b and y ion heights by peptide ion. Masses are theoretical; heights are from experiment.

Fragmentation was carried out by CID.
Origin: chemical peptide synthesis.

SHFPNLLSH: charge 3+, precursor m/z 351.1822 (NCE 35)
113.053 2 b2^2
122.058 1 y2^2
156.077 346 y1
178.600 58 y3^2
225.098 80 b2
235.113 67 b4^2
235.142 67 y4^2
243.109 513 y2
292.135 201 b5^2
292.164 201 y5^2
340.690 232 y6^2
356.193 308 y3
372.167 49 b3
405.219 332 b7^2
414.224 70 y7^2
448.735 31 b8^2
469.219 999 b4
469.277 999 y4
583.262 177 b5
583.320 177 y5
680.373 2 y6
696.346 33 b6

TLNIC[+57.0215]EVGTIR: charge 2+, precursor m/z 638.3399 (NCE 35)
215.139 97 b2
273.174 1 y5^2
288.203 67 y2
329.182 209 b3
389.251 151 y3
417.711 20 y7^2
442.266 180 b4
446.272 536 y4
474.253 16 y8^2
531.274 545 y9^2
545.341 203 y5
587.816 29 y10^2
602.297 77 b5
674.383 221 y6
731.339 55 b6
830.408 178 b7
834.414 999 y7
887.429 74 b8
947.498 252 y8
988.477 43 b9
1061.541 467 y9
1101.561 37 b10

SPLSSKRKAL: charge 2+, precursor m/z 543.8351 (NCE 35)
185.092 72 b2
298.176 149 b3
331.234 65 y3
351.735 3 y6^2
378.722 7 b7^2
385.208 69 b4
395.251 179 y7^2
442.769 642 b8^2
451.793 589 y8^2
472.240 20 b5
478.288 600 b9^2
487.335 999 y4
500.319 356 y9^2
600.335 62 b6
615.430 177 y5
702.462 277 y6
756.436 81 b7
789.494 871 y7
884.531 30 b8
902.578 231 y8

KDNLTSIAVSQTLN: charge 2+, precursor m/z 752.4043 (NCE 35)
244.129 7 b2
246.145 20 y2
347.193 57 y3
358.172 10 b3
422.232 3 b8^2
471.256 56 b4
475.251 36 y4
515.282 1 b10^2
562.283 483 y5
572.304 136 b5
579.312 7 b11^2
629.836 149 b12^2
659.336 116 b6
661.352 155 y6
686.378 187 b13^2
732.389 513 y7
772.420 562 b7
843.457 263 b8
845.473 75 y8
932.505 119 y9
942.525 999 b9
1029.557 86 b10
1033.552 86 y10
1146.636 8 y11
1157.616 108 b11
1258.664 84 b12
1260.679 13 y12
1371.748 25 b13
1375.706 4 y13

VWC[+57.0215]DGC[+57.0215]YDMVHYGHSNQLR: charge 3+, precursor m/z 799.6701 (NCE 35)
286.155 58 b2
288.203 3 y2
309.172 2 y5^2
406.212 3 y7^2
416.262 2 y3
446.186 29 b3
487.744 10 y8^2
530.305 3 y4
556.273 27 y9^2
561.213 18 b4
605.807 15 y10^2
617.337 14 y5
618.234 10 b5
671.328 39 y11^2
712.265 9 b11^2
728.841 30 y12^2
754.395 13 y6
778.265 16 b6
793.797 1 b12^2
810.373 29 y13^2
811.417 26 y7
822.307 4 b13^2
890.388 49 y14^2
890.837 49 b14^2
918.899 207 y15^2
934.353 4 b15^2
941.328 8 b7
974.480 16 y8
976.412 338 y16^2
991.374 1 b16^2
1055.404 5 b17^2
1056.355 999 b8
1056.428 999 y17^2
1111.539 17 y9
1111.946 17 b18^2
1149.467 21 y18^2
1187.396 2 b9
1210.608 3 y10
1286.464 5 b10
1341.648 7 y11
1423.523 3 b11
1456.675 1 y12
1643.608 1 b13

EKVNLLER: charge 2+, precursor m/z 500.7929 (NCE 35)
175.119 117 y1
258.145 69 b2
304.162 185 y2
349.216 2 b6^2
357.213 227 b3
372.224 11 y6^2
417.246 460 y3
436.272 407 y7^2
471.256 17 b4
530.330 218 y4
584.340 33 b5
644.373 689 y5
697.424 29 b6
743.441 999 y6
826.467 77 b7
871.536 4 y7

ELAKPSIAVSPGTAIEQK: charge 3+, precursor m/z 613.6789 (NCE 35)
243.134 8 b2
259.153 5 y4^2
270.163 3 b5^2
275.171 25 y2
313.679 14 b6^2
314.171 9 b3
345.195 3 y6^2
370.221 3 b7^2
373.706 4 y7^2
404.214 79 y3
405.740 60 b8^2
422.232 999 y8^2
442.266 34 b4
455.274 254 b9^2
465.748 616 y9^2
498.790 627 b10^2
515.282 102 y10^2
517.298 104 y4
539.319 26 b5
547.316 45 b11^2
550.801 46 y11^2
575.827 75 b12^2
588.335 82 y5
607.343 9 y12^2
650.859 5 y13^2
661.869 88 b14^2
689.383 66 y6
699.385 21 y14^2
718.411 140 b15^2
739.435 48 b7
746.404 148 y7
763.433 17 y15^2
782.933 41 b16^2
798.951 43 y16^2
810.472 176 b8
843.457 977 y8
846.962 88 b17^2
855.493 15 y17^2
909.540 249 b9
930.489 286 y9
996.572 315 b10
1029.557 26 y10
1100.595 2 y11
1150.647 1 b12
1251.694 2 b13
1322.731 1 b14
1564.858 1 b16

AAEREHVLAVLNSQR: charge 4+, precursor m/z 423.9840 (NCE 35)
143.081 23 b2
152.092 2 y2^2
175.119 81 y1
195.608 55 y3^2
214.616 16 b4^2
232.114 4 b6^3
252.630 233 y4^2
265.137 11 b7^3
272.124 32 b3
279.138 5 b5^2
302.831 2 b8^3
303.178 189 y2
309.172 120 y5^2
326.510 39 b9^3
347.667 50 b6^2
359.533 32 b10^3
379.556 12 y10^3
390.210 399 y3
394.225 39 y7^2
428.225 14 b4
435.242 367 b12^3
450.767 35 y8^2
453.743 100 b8^2
464.253 178 b13^3
474.604 32 y12^3
489.262 999 b9^2
500.301 36 y9^2
504.252 765 y4
538.796 124 b10^2
557.268 55 b5
595.338 650 b11^2
617.337 27 y5
633.352 14 y11^2
652.359 380 b12^2
694.327 41 b6
711.402 3 y12^2
716.405 5 y6
787.442 1 y7
793.395 8 b7
811.442 1 y14^2
900.526 1 y8
906.479 4 b8
977.516 8 b9
1076.585 2 b10

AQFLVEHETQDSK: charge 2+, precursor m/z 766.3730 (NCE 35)
234.145 164 y2
347.171 284 b3
349.172 72 y3
354.164 2 y6^2
413.216 10 b7^2
422.693 14 y7^2
460.255 162 b4
477.230 52 y4
487.215 13 y8^2
528.261 9 b9^2
536.749 54 y9^2
559.324 81 b5
578.278 252 y5
592.291 6 b10^2
593.291 143 y10^2
649.804 14 b11^2
666.825 812 y11^2
688.366 76 b6
693.320 25 b12^2
707.321 266 y6
730.854 40 y12^2
825.425 162 b7
844.380 684 y7
954.468 240 b8
973.422 999 y8
1055.516 160 b9
1072.491 832 y9
1183.574 148 b10
1185.575 318 y10
1298.601 992 b11
1332.643 325 y11
1385.633 116 b12
1460.702 1 y12

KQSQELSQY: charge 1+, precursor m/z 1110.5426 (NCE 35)
310.140 5 y2
344.193 25 b3
397.172 33 y3
472.251 61 b4
510.256 47 y4
601.294 169 b5
639.298 15 y5
714.378 653 b6
767.357 64 y6
801.410 486 b7
854.389 89 y7
929.469 999 b8
982.448 102 y8